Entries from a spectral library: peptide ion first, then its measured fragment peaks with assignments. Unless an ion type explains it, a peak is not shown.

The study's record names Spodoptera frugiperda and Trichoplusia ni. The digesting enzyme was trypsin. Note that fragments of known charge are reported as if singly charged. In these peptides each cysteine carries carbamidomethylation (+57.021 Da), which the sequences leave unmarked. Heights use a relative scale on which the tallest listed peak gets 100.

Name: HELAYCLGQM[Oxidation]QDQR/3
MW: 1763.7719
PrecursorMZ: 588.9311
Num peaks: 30
110.07 54 imm(H)
133.04 65 imm(C(cam))
136.08 63 imm(Y)
175.12 31 y(1)
186.09 10 internal GQ
215.14 10 internal EL-CO
239.11 9 a(2)
243.13 7 internal EL
249.10 6 b(2)-H2O
267.11 43 b(2)
286.15 16 y(2)-NH3
303.18 100 y(2)
362.18 17 b(3)-H2O
380.19 18 b(3)
418.21 12 y(3)
451.23 70 b(4)
529.24 9 y(4)-NH3
546.26 22 y(4)
586.30 14 a(5)
614.29 63 b(5)
629.30 29 y(5)-CH4SO
693.30 25 y(5)
757.36 14 y(6)-CH4SO
774.32 47 b(6)
803.34 7 y(6)-H2O
814.38 54 y(7)-CH4SO
821.36 6 y(6)
861.35 11 y(7)-NH3
878.38 24 y(7)
927.46 12 y(8)-CH4SO
Assignment confidence: 0.99

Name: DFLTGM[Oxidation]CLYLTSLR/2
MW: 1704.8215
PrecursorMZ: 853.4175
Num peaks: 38
120.08 18 imm(F)
133.04 3 imm(C(cam))
136.08 3 imm(Y)
158.09 3 y(1)-NH3
159.08 3 internal TG
173.13 2 internal SL-CO
175.12 27 y(1)
187.14 6 internal LT-CO
197.13 4 internal LT-H2O
201.12 3 internal SL
205.06 4 internal GM[Oxidation]
215.14 14 internal LT
235.11 100 a(2)
263.10 98 b(2)
271.18 3 y(2)-NH3
288.20 7 y(2)
306.11 5 internal TGM[Oxidation]
308.07 3 internal M[Oxidation]C
365.09 4 internal GM[Oxidation]C
375.23 26 y(3)
376.19 13 b(3)
437.18 3 internal CLY
459.22 3 b(4)-H2O
466.14 3 internal TGM[Oxidation]C
476.28 37 y(4)
477.23 5 b(4)
516.25 4 b(5)-H2O
589.37 40 y(5)
752.43 56 y(6)
865.51 28 y(7)
1025.54 52 y(8)
1108.58 19 y(9)-CH4SO
1165.60 79 y(10)-CH4SO
1172.58 5 y(9)
1229.60 22 y(10)
1266.65 67 y(11)-CH4SO
1330.65 16 y(11)
1379.73 7 y(12)-CH4SO
Assignment confidence: 0.99

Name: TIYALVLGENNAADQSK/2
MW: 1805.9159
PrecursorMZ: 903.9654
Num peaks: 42
129.10 21 y(1)-H2O
130.09 11 y(1)-NH3
136.08 47 imm(Y)
147.11 21 y(1)
185.13 11 internal AL
185.16 9 internal LV-CO
187.14 68 a(2)
207.11 11 internal YA-CO
213.16 9 internal LV
215.14 59 b(2)
234.14 18 y(2)
235.11 38 internal YA
244.09 8 internal EN
249.16 8 internal IY-CO
277.15 12 internal IY
284.20 10 internal ALV
344.19 12 y(3)-H2O
345.18 21 y(3)-NH3
348.19 47 internal IYA
360.19 12 b(3)-H2O
362.20 22 y(3)
378.20 52 b(3)
421.24 8 a(4)
431.23 62 b(4)-H2O
447.26 14 internal YALV
449.24 60 b(4)
477.23 38 y(4)
534.33 9 a(5)
544.31 44 b(5)-H2O
548.26 32 y(5)
562.32 23 b(5)
619.30 21 y(6)
643.38 19 b(6)-H2O
733.34 14 y(7)
847.39 26 y(8)
976.43 16 y(9)
1016.43 12 y(10)-NH3
1033.45 100 y(10)
1129.52 8 y(11)-NH3
1146.54 73 y(11)
1245.61 34 y(12)
1358.69 9 y(13)
Assignment confidence: 0.99

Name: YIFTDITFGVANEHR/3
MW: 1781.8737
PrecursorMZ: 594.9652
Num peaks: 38
110.07 7 imm(H)
120.08 46 imm(F)
136.08 100 imm(Y)
175.12 18 y(1)
186.09 2 internal AN
197.13 3 internal IT-H2O
201.12 9 internal DI-CO
215.14 4 internal IT
217.08 4 internal TD
221.13 13 internal FT-CO
229.12 3 internal DI
231.11 7 internal FT-H2O
233.16 5 internal IF-CO
249.12 8 internal FT
249.16 61 a(2)
261.16 4 internal IF
277.16 12 b(2)
295.15 2 y(2)-NH3
306.14 2 internal TFG
312.18 13 y(2)
330.17 6 internal TDI
346.14 13 internal FTD-H2O
364.15 18 internal FTD
441.22 3 y(3)
477.23 3 internal IFTD
555.26 8 y(4)
608.29 2 y(5)-H2O
609.28 2 y(5)-NH3
626.30 25 y(5)
725.37 8 y(6)
765.36 3 y(7)-NH3
782.39 38 y(7)
912.43 3 y(8)-NH3
929.46 27 y(8)
1013.48 3 y(9)-NH3
1030.51 34 y(9)
1143.59 4 y(10)
1258.62 5 y(11)
Assignment confidence: 0.99

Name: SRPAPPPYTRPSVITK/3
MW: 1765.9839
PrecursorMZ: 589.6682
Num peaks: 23
129.10 100 y(1)-H2O
130.09 47 y(1)-NH3
136.08 22 imm(Y)
147.11 52 y(1)
227.11 39 b(2)-NH3
230.15 12 y(2)-H2O
244.14 25 b(2)
248.16 29 y(2)
412.23 37 b(4)
509.28 40 b(5)
606.34 10 b(6)
1123.60 9 b(10)
1161.66 14 y(10)
1258.72 18 y(11)
1307.69 21 b(12)
1355.77 17 y(12)
1378.76 97 a(13)
1406.76 59 b(13)
1491.84 87 a(14)
1519.84 41 b(14)
1592.89 27 a(15)
1602.88 13 b(15)-H2O
1620.89 14 b(15)
Assignment confidence: 0.99